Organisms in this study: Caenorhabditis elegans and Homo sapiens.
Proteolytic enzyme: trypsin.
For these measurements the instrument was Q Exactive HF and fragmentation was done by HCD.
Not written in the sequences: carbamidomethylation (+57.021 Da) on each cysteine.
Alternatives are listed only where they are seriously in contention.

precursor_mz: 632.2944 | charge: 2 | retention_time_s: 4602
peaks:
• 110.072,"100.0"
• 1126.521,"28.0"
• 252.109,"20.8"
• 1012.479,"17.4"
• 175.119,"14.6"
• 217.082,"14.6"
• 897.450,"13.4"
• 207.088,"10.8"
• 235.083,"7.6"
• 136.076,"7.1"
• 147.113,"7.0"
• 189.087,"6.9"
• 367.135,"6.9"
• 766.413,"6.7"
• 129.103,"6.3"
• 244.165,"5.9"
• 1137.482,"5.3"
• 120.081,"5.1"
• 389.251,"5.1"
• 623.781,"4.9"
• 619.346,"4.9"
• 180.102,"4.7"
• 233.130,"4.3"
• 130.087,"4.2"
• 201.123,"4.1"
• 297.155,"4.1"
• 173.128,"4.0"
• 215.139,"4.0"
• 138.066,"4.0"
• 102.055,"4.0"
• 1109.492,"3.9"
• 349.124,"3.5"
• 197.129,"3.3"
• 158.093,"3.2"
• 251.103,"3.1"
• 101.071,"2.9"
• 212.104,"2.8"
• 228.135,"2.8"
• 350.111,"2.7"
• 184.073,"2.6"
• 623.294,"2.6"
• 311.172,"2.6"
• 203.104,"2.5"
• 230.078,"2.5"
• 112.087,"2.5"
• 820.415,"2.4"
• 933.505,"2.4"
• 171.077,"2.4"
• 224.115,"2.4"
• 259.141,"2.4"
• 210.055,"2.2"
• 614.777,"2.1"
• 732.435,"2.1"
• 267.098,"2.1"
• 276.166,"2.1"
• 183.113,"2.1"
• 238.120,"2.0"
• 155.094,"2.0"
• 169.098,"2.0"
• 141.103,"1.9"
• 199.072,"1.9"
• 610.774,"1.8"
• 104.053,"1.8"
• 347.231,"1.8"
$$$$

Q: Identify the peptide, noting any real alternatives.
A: HNDMFTELTR
Certainty: very high

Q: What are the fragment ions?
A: [(102.055, "imm E"), (104.053, "imm M"), (110.072, "imm H"), (112.087, "imm R-NH3"), (120.081, "imm F"), (158.093, "y1-NH3"), (175.119, "y1"), (197.129, "internal-LT-H2O"), (215.139, "internal-LT"), (224.115, "a2"), (230.078, "internal-ND"), (235.083, "b2-NH3"), (252.109, "b2"), (259.141, "y2-NH3"), (276.166, "y2"), (349.124, "b3-H2O"), (350.111, "b3-NH3"), (367.135, "b3"), (389.251, "y3"), (619.346, "y5"), (623.294, "parent-H2O²⁺"), (623.781, "parent-NH3²⁺"), (766.413, "y6"), (897.450, "y7"), (1012.479, "y8"), (1109.492, "y9-NH3"), (1126.521, "y9")]

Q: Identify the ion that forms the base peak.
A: m/z 110.072: imm H, the immonium ion of histidine.